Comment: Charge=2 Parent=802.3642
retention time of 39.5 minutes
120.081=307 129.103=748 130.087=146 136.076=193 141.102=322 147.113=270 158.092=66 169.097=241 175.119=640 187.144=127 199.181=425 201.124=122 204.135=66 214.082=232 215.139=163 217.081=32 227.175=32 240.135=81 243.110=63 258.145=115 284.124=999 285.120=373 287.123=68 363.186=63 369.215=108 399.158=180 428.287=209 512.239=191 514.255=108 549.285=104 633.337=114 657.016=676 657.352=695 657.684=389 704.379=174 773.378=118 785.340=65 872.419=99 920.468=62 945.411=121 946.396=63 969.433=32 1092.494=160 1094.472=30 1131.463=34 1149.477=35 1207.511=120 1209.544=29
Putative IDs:
1. PADLDFGDSHSVTDK [secure]
Elemental formula: C68H102N18O27 | Intensity explained: 39% | Backbone bonds with an ion: 8 of 14 | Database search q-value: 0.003 | Measured neutral mass: 1602.714 Da
Assigned peaks: 120.081 imm F; 129.103 y1-H2O; 130.087 y1-NH3; 141.102 a2; 147.113 y1; 169.097 b2; 284.124 b3; 363.186 y3; 512.239 b5; 549.285 y5; 773.378 y7; 1092.494 y10; 1207.511 y11

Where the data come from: The specimen is from Arabidopsis thaliana. The study sought candidate interactors of post-Golgi Rab GTPases in Arabidopsis roots. GFP-tagged RAB-A5c, RAB-A2a and RAB-G3f were pulled down with anti-GFP beads from crosslinked microsomes, with untagged wild-type Col-0 plants as control, about three replicates per line. Interactor lists were ranked by comparing the proteomes. The sample: strain: Col-0; material: roots; treatment: naphthyl acetic acid; dose: 5 µM; time: 3 days after treatment (17 days growth); medium: 0.3x Murashige and Skoog, 1% sucrose, liquid; extract: anti-GFP co-immunoprecipitation of crosslinked microsomes. Digested with trypsin. Which instrument? Q Exactive.